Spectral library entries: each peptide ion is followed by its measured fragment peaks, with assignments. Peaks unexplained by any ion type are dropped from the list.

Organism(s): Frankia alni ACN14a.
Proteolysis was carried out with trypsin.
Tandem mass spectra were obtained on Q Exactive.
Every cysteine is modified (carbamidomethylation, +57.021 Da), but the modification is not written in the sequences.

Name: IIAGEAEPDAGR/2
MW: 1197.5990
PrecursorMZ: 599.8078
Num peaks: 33
84.045 1 immonium E-H2O
86.097 70 immonium L/I
101.072 1 internal AG-CO
102.055 2 immonium E
112.087 3 immonium R-NH3
129.066 3 internal AG
157.133 3 internal IA-CO
159.077 1 internal GE-CO
175.119 11 y1
185.129 5 internal IA
187.071 3 internal GE
199.181 100 a2
201.087 3 internal EA
227.175 44 b2
232.139 3 y2
242.148 1 internal IAG
258.108 10 internal AGE
284.124 1 internal PDA
298.214 5 b3
303.177 28 y3
329.144 4 internal AGEA
371.191 4 internal IAGE
387.154 1 internal GEAE
498.230 4 y5-NH3
515.258 42 y5
626.285 1 y6-H2O
644.298 11 y6
715.338 27 y7
826.367 1 y8-H2O
844.378 7 y8
901.402 32 y9
955.413 1 y10-NH3
972.439 88 y10
Match probability: 0.99

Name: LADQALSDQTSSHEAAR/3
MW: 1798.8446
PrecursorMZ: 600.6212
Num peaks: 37
157.109 8 y1-H2O
157.133 59 a2
173.128 4 internal LS-CO
175.119 100 y1
185.128 46 b2
200.102 6 internal QA
201.122 5 internal LS
244.093 39 internal DQ
246.157 6 y2
300.153 19 b3
315.130 50 internal ADQ
317.190 16 y3
331.127 4 internal SDQ
386.165 7 internal ADQA
411.189 4 b4-NH3
446.234 18 y4
484.726 6 y9-H2O++
485.224 20 y9-NH3++
493.737 5 y9++
499.247 4 b5
551.250 21 y10++
583.299 29 y5
585.763 6 y11-H2O++
594.332 6 b6-H2O
594.766 46 y11++
642.299 5 y12-H2O++
651.305 36 y12++
670.324 18 y6
686.825 30 y13++
742.348 17 b14++
757.363 45 y7
808.368 7 y15++
858.399 43 y8
986.462 19 y9
1101.487 8 y10
1188.524 51 y11
1301.616 7 y12
Match probability: 0.99

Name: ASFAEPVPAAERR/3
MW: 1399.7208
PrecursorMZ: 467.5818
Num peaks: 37
102.055 4 immonium E
112.087 3 immonium R-NH3
120.081 100 immonium F
131.082 19 a2
141.066 3 b2-H2O
158.093 2 y1-NH3
159.077 13 b2
169.098 3 internal PA
169.134 53 internal PV-CO
173.092 5 internal AE-CO
175.119 32 y1
191.118 16 internal FA-CO
197.129 18 internal PV
201.087 10 internal AE
207.112 18 internal SF-CO
219.113 18 internal FA
235.108 6 internal SF
288.134 19 b3-H2O
298.140 5 internal AEP
306.146 10 b3
331.219 13 y2
341.685 9 y6-NH3++
348.156 4 internal FAE
350.198 58 y6++
399.728 5 y7++
448.259 95 y8++
503.775 25 y9-H2O++
512.780 26 y9++
525.281 7 internal PAAER
548.299 66 y10++
621.833 30 y11++
665.351 11 y12++
681.377 3 y6-H2O
682.365 12 y6-NH3
699.389 29 y6
878.490 2 y8-NH3
895.503 6 y8
Match probability: 0.99

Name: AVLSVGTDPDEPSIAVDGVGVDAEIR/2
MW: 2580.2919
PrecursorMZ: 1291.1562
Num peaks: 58
187.108 5 internal SV
201.124 6 internal LS
213.087 4 internal DP
240.134 7 internal VGT-H2O
256.094 4 internal GTD-H2O
258.145 4 internal VGT
274.103 3 internal GTD
282.181 10 internal VLS-H2O
284.197 15 b3
288.203 17 y2
300.191 2 internal VLS
342.129 14 internal PDE
353.218 41 b4-H2O
357.213 4 internal LSVG
371.229 21 b4
373.171 9 internal VGTD
417.246 5 y3
439.185 2 internal PDEP
442.302 4 a5
452.287 22 b5-H2O
457.156 3 internal DPDE
470.298 5 b5
488.283 41 y4
509.310 4 b6-H2O
527.323 3 b6
583.305 3 internal PSIAVD
603.310 20 y5
610.358 5 b7-H2O
639.298 4 internal PDEPSI
702.377 4 y6
725.384 8 b8-H2O
743.395 10 b8
749.404 3 y15++
759.400 46 y7
858.472 6 y8
911.454 2 y18-NH3++
915.490 93 y9
919.962 8 y18++
1013.488 2 y10-NH3
1030.517 38 y10
1066.506 4 b11-H2O
1129.586 22 y11
1200.623 54 y12
1313.705 9 y13
1363.677 2 b14-H2O
1400.740 7 y14
1479.778 6 y15-H2O
1497.793 100 y15
1608.821 8 y16-H2O
1626.836 25 y16
1741.862 6 y17
1820.919 4 y18-H2O
1821.894 4 y18-NH3
1838.928 93 y18
1953.954 12 y19
2054.998 5 y20
2094.015 3 b22
2112.026 20 y21
Match probability: 0.99

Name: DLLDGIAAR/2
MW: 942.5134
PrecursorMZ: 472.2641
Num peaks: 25
86.097 100 immonium L/I
88.040 2 a1
112.087 1 immonium R-NH3
115.087 6 internal AA-CO
143.082 7 internal AA
143.118 12 internal GI-CO
157.134 11 internal IA-CO
158.092 3 y1-NH3
171.113 9 internal GI
175.119 28 y1
185.128 5 internal IA
199.180 19 internal LL-CO
201.124 62 a2
227.175 5 internal LL
229.118 28 b2
242.151 2 internal GIA
246.155 4 y2
286.140 7 internal LDG
300.166 5 y3-NH3
317.193 6 y3
357.179 1 internal DGIA
430.274 1 y4
487.300 24 y5
602.326 28 y6
715.411 19 y7
Match probability: 0.99

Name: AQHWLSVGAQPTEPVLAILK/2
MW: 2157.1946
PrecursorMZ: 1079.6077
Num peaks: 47
169.134 7 internal PV-CO
197.129 8 internal PV
260.197 19 y2
296.151 12 internal HW-CO
298.212 4 internal LAI
310.140 8 internal PTE-H2O
310.212 11 internal PVL
319.151 25 b3-H2O
324.145 25 internal HW
328.150 11 internal PTE
337.162 100 b3
373.281 12 y3
381.250 19 internal PVLA
425.205 5 internal PTEP
437.230 12 internal HWL
444.318 18 y4
494.334 14 internal PVLAI
495.247 30 a4
523.241 66 b4
557.402 16 y5
607.418 5 internal PVLAIL
608.329 13 a5
636.326 57 b5
695.359 4 a6
705.347 21 b6-H2O
723.358 24 b6
753.524 52 y7
794.429 6 a7
801.401 6 b15++
804.416 37 b7-H2O
822.427 22 b7
879.449 23 b8
882.570 6 y8
893.470 8 b17++
950.487 19 b9
980.061 8 y18++
980.566 12 y18++ iso1
1060.533 4 b10-H2O
1061.545 5 b10-H2O iso1
1190.703 6 y11-H2O
1191.704 15 y11-NH3
1279.766 11 y12
1336.786 53 y13
1405.687 13 b13
1435.856 16 y14
1522.889 38 y15
1635.969 22 y16
Match probability: 0.99